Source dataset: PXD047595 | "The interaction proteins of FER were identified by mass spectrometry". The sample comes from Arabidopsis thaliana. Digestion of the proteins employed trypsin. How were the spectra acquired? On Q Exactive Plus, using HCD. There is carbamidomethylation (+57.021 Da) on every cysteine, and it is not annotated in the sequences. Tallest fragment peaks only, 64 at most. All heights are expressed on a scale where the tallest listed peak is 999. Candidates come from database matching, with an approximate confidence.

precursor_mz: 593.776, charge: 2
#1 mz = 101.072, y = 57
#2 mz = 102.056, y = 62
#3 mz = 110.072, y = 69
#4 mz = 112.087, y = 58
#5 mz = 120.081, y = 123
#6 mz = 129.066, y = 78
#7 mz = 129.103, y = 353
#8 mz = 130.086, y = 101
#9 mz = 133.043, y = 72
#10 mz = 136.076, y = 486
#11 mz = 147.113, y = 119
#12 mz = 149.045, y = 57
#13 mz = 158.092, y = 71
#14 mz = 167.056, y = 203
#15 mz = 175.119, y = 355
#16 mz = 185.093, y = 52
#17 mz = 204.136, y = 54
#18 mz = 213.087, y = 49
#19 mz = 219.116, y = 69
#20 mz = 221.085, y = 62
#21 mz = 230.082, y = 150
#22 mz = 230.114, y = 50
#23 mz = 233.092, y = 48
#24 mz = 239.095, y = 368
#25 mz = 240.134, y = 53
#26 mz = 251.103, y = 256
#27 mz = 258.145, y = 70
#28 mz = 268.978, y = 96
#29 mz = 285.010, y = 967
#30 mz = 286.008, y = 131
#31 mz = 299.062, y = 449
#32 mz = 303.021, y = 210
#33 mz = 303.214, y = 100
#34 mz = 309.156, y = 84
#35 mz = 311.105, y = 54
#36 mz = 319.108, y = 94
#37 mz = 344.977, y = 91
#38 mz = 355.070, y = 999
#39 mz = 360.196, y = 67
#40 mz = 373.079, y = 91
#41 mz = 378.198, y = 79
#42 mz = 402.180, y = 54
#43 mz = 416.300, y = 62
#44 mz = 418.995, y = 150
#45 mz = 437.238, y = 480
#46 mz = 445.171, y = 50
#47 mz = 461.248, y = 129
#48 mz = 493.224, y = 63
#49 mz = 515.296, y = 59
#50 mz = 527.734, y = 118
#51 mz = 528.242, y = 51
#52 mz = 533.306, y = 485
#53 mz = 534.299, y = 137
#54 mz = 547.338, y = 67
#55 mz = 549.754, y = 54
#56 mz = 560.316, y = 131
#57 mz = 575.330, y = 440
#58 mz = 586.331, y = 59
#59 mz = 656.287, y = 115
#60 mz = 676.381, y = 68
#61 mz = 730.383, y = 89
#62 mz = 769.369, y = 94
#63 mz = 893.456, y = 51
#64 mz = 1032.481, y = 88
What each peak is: 129.10 = y1-H2O, 130.09 = y1-NH3, 136.08 = immonium Y, 147.11 = y1, 204.14 = y2, 319.11 = b3, 378.20 = y4, 493.22 = y5, 656.29 = y6, 769.37 = y7
Interpretation: GNM[+15.9949]VIYDSSGK
Confidence in the match: leaning
Competing matches: nothing close
Measured neutral mass: 1185.537 Da